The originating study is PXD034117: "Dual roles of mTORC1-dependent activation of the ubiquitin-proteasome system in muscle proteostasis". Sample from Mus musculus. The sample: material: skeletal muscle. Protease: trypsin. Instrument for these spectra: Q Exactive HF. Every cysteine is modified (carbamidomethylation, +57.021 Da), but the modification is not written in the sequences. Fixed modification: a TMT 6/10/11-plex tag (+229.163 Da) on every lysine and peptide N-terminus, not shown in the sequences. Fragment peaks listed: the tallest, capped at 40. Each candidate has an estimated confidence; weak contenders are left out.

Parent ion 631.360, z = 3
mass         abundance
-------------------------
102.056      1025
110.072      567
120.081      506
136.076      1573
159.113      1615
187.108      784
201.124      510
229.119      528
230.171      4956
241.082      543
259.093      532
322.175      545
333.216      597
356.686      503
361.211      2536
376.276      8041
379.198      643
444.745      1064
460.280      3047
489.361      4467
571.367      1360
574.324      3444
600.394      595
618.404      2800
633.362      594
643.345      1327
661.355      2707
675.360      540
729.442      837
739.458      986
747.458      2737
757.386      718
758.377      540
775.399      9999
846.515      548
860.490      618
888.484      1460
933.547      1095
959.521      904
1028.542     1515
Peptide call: MVNSNLASVEELK
Confidence: confident, 99%
Modifications: only the fixed ones
Share of listed intensity explained: 84%
Protein: Pyruvate dehydrogenase E1 component subunit alpha, somatic form, mitochondrial (Pdha1, P35486)
Residues: 324-336
Protein's organism: Mus musculus
Measured neutral mass: 1891.058 Da
Fragment matches:
775.399 b5
376.276 y1
230.171 tag ion
489.361 y2
574.324 b3
460.280 b2
618.404 y3
661.355 b4
361.211 b1
159.113 internal SV-CO
1028.542 b8-H2O
888.484 b6
643.345 b4-H2O
933.547 y6
102.056 E immonium
959.521 b7
729.442 y4-H2O
187.108 internal SV
757.386 b5-H2O
860.490 a6
333.216 a1
600.394 y3-H2O
633.362 a4
846.515 y5
241.082 internal EE-H2O
758.377 b5-NH3
259.093 internal EE
229.119 internal VE
201.124 internal VE-CO